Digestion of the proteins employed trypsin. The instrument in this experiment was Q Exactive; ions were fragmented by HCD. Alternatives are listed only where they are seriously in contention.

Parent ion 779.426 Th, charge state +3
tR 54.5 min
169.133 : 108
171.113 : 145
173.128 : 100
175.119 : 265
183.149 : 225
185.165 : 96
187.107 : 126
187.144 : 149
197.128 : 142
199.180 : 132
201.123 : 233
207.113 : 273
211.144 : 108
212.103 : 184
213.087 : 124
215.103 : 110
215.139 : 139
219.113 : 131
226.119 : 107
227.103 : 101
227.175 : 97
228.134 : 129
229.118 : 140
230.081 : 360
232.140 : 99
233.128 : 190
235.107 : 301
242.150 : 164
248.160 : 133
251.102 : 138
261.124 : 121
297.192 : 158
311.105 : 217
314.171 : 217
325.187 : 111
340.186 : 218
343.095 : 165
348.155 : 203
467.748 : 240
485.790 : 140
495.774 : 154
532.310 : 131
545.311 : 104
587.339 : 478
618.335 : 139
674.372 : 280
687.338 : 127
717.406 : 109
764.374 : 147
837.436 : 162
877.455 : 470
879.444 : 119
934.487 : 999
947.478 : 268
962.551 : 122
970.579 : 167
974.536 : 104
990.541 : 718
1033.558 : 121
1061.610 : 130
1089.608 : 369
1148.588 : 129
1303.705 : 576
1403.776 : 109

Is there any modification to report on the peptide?
No reportable modification.

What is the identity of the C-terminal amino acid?
Residue: lysine (K).

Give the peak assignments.
y2 +TK (248.160), y5 +PLE (587.339), y6 +S (674.372), y7 +Y (837.436), y8 +P (934.487), y8++ (467.748), y9 +V (1033.558), y10 +D (1148.588), b2 +SF (235.107), b6 (764.374), b7 +L (877.455), b8 +I (990.541), b8++ (495.774), b9 +V (1089.608), b9++ (545.311), b11 +VD (1303.705), a2 (207.113), a8 (962.551), a9 (1061.610), VP-CO internal (169.133), PL-CO internal (183.149), VD-CO internal (187.107), VP internal (197.128), LI-CO internal (199.180), PL internal (211.144), VD internal (215.103), PE internal (227.103), LI internal (227.175), PY-CO internal (233.128), YS internal (251.102), PY internal (261.124), VVD internal (314.171), PEL internal (340.186), PYS internal (348.155), PYSPLE internal (687.338)

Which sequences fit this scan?
SFFRPELIVVDVPYSPLETK
Match confidence: near certain
Not ruled out: none close

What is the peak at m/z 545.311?
That's b9++ at m/z 545.311, in other words the first 9 residues (SFFRPELIV), charge 2+.